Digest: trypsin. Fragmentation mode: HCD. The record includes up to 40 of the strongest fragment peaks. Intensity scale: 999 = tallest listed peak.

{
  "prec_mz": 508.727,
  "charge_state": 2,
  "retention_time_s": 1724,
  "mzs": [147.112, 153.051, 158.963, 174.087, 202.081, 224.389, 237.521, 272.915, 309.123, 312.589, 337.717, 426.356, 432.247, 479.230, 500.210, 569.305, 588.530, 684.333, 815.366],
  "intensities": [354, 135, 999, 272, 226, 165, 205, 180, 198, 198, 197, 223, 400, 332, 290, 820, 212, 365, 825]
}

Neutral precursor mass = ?
1015.439 Da; that is (m/z − 1.00728) times 2.

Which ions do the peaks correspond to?
mz,ion
147.112,y_1
174.087,a_2
202.081,b_2
432.247,y_4
500.210,parent-NH3^2
569.305,y_5
684.333,y_6
815.366,y_7

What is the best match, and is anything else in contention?
NSMDHGVEK [0.99]